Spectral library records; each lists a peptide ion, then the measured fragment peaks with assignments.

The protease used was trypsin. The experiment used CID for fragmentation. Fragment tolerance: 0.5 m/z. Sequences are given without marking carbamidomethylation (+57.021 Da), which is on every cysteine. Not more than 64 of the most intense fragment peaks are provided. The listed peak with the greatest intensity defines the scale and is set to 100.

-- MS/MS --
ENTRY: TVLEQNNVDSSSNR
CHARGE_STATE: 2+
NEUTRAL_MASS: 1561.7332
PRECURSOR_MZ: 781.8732
Peak | m/z | abundance [%] | Ion
----- | ----- | ----- | -----
1 | 393.28 | 24 | 
2 | 560.49 | 17 | 
3 | 565.88 | 10 | 
4 | 590.63 | 26 | 
5 | 591.43 | 27 | 
6 | 596.63 | 20 | 
7 | 600.49 | 34 | 
8 | 601.31 | 14 | 
9 | 602.54 | 18 | 
10 | 609.33 | 14 | 
11 | 617.13 | 10 | 
12 | 618.13 | 11 | 
13 | 625.34 | 12 | y11^2
14 | 635.09 | 18 | 
15 | 665.26 | 43 | y6
16 | 666.27 | 14 | y6 isotope
17 | 673.24 | 26 | 
18 | 676.51 | 11 | 
19 | 681.70 | 50 | y12^2
20 | 682.38 | 46 | 
21 | 691.98 | 12 | 
22 | 700.13 | 17 | 
23 | 702.08 | 11 | 
24 | 705.48 | 10 | 
25 | 709.48 | 10 | 
26 | 713.20 | 12 | 
27 | 717.37 | 50 | 
28 | 718.38 | 28 | 
29 | 722.21 | 13 | 
30 | 727.35 | 13 | 
31 | 729.01 | 38 | 
32 | 731.25 | 20 | 
33 | 732.44 | 42 | 
34 | 733.31 | 18 | 
35 | 736.00 | 15 | 
36 | 740.25 | 25 | 
37 | 741.17 | 16 | 
38 | 744.99 | 11 | 
39 | 746.11 | 23 | 
40 | 748.34 | 16 | 
41 | 751.53 | 12 | 
42 | 753.43 | 13 | 
43 | 755.62 | 23 | 
44 | 756.39 | 11 | 
45 | 759.61 | 12 | 
46 | 762.01 | 17 | 
47 | 763.39 | 63 | 
48 | 764.45 | 100 | y7
49 | 765.24 | 17 | 
50 | 770.44 | 14 | 
51 | 772.45 | 21 | 
52 | 773.49 | 33 | 
53 | 850.45 | 39 | 
54 | 851.46 | 16 | 
55 | 878.40 | 23 | y8
56 | 898.39 | 19 | b8
57 | 992.45 | 25 | y9
58 | 997.84 | 11 | 
59 | 1031.71 | 10 | 
60 | 1053.45 | 12 | 
61 | 1054.50 | 12 | 
62 | 1103.46 | 15 | y10-NH3
63 | 1105.57 | 11 | 
64 | 1120.52 | 13 | y10
Probability: 0.99

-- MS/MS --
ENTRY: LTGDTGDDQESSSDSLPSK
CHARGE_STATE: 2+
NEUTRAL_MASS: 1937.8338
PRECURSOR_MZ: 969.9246
Peak | m/z | abundance [%] | Ion
----- | ----- | ----- | -----
1 | 331.25 | 33 | y3
2 | 584.07 | 13 | 
3 | 683.96 | 23 | 
4 | 733.36 | 13 | y7
5 | 742.34 | 18 | 
6 | 764.92 | 14 | 
7 | 769.74 | 15 | 
8 | 775.13 | 15 | b8
9 | 787.35 | 19 | 
10 | 806.14 | 13 | 
11 | 807.22 | 21 | 
12 | 820.48 | 19 | y8
13 | 831.27 | 18 | 
14 | 834.80 | 19 | 
15 | 847.22 | 19 | 
16 | 862.97 | 19 | y17^2
17 | 866.08 | 13 | 
18 | 872.34 | 43 | 
19 | 877.40 | 13 | 
20 | 879.56 | 18 | 
21 | 886.49 | 23 | 
22 | 887.52 | 42 | 
23 | 888.24 | 31 | 
24 | 900.89 | 15 | 
25 | 907.27 | 17 | y9
26 | 908.44 | 17 | 
27 | 911.40 | 16 | 
28 | 913.51 | 22 | y18^2
29 | 916.32 | 16 | 
30 | 918.46 | 14 | 
31 | 920.65 | 22 | 
32 | 922.21 | 15 | 
33 | 927.58 | 24 | 
34 | 928.50 | 70 | 
35 | 929.63 | 26 | 
36 | 930.31 | 19 | 
37 | 937.33 | 18 | 
38 | 942.99 | 54 | 
39 | 949.17 | 21 | 
40 | 950.60 | 16 | 
41 | 951.61 | 99 | 
42 | 952.34 | 44 | 
43 | 953.04 | 27 | 
44 | 961.63 | 14 | 
45 | 1032.99 | 35 | 
46 | 1036.34 | 31 | y10
47 | 1038.42 | 26 | 
48 | 1071.80 | 16 | 
49 | 1120.08 | 23 | 
50 | 1121.10 | 24 | 
51 | 1124.47 | 21 | 
52 | 1127.25 | 20 | 
53 | 1129.06 | 14 | 
54 | 1147.25 | 13 | 
55 | 1161.17 | 100 | 
56 | 1271.07 | 13 | 
57 | 1279.63 | 17 | y12
58 | 1365.40 | 14 | 
59 | 1408.34 | 22 | b14
60 | 1451.54 | 16 | y14
61 | 1452.59 | 18 | 
62 | 1495.66 | 18 | b15
63 | 1590.66 | 26 | b16-H2O
64 | 1608.61 | 20 | b16
Probability: 0.99